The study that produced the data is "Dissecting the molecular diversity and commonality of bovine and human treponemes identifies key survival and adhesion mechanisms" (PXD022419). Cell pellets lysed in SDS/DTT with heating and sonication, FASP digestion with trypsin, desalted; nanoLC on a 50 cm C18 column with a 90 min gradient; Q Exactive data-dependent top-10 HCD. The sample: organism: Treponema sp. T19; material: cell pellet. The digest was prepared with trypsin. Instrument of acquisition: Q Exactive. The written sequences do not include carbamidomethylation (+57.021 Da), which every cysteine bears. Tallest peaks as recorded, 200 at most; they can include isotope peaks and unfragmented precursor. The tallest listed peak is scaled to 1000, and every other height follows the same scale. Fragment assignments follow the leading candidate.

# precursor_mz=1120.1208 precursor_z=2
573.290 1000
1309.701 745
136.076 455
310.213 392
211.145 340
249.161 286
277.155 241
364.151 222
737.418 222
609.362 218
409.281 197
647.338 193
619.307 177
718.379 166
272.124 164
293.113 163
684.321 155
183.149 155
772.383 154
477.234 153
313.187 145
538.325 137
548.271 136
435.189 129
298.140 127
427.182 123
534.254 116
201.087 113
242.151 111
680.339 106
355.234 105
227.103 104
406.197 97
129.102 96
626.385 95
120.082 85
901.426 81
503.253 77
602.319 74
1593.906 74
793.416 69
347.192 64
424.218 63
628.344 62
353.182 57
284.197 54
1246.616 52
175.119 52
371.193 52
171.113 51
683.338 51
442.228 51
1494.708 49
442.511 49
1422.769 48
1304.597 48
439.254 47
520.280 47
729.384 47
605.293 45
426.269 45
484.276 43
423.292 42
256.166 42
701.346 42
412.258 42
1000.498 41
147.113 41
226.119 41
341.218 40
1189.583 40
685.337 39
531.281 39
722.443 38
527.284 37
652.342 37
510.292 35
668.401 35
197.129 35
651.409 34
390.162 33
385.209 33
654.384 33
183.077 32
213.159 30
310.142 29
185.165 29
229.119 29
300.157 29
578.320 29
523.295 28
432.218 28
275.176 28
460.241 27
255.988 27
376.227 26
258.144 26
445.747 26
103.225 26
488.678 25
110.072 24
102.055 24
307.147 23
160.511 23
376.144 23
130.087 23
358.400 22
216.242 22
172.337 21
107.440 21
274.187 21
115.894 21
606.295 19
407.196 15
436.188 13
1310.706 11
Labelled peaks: 573.290 y5, 1309.701 y12, 136.076 imm. Y, 310.213 internal VLP, 211.145 internal LP, 249.161 a2, 277.155 b2, 364.151 internal YEA, 609.362 internal PIVVEA, 409.281 internal PIVV, 647.338 b6, 718.379 b7, 272.124 internal EAA, 293.113 internal YE, 684.321 y6-NH3, 183.149 internal LP-CO, 772.383 y7, 477.234 b4, 313.187 internal AAVA, 538.325 internal PIVVE, 548.271 b5, 435.189 internal YEAA, 298.140 internal PEA, 427.182 internal PEAE, 201.087 internal EA, 242.151 internal AAV, 227.103 internal PE, 406.197 b3, 129.102 y1-H2O, 901.426 y8, 347.192 y3, 284.197 internal AVL, 371.193 internal EAAV, 171.113 internal AV, 683.338 y6-H2O, 1422.769 y13, 520.280 a5, 701.346 y6, 1000.498 y9, 147.113 y1, 226.119 internal QP, 341.218 internal AVAV, 183.077 internal EA-H2O, 213.159 internal VL, 185.165 internal VL-CO, 229.119 internal VE, 300.157 internal VEA, 258.144 y2-H2O, 102.055 imm. E, 130.087 y1-NH3, 407.196 b3 isotope, 436.188 internal YEAA isotope, 1310.706 y12 isotope
Leading candidate: LYEAAVAVLPIVVEAQPEAEK
Probability correct: 99%
PTMs: none
Calculated mass: 2238.2148 Da
Share of listed intensity explained: 71%
From protein: Large ribosomal subunit protein bL9 (rplI, A0AA87NP64)
Neutral mass: 2238.227 Da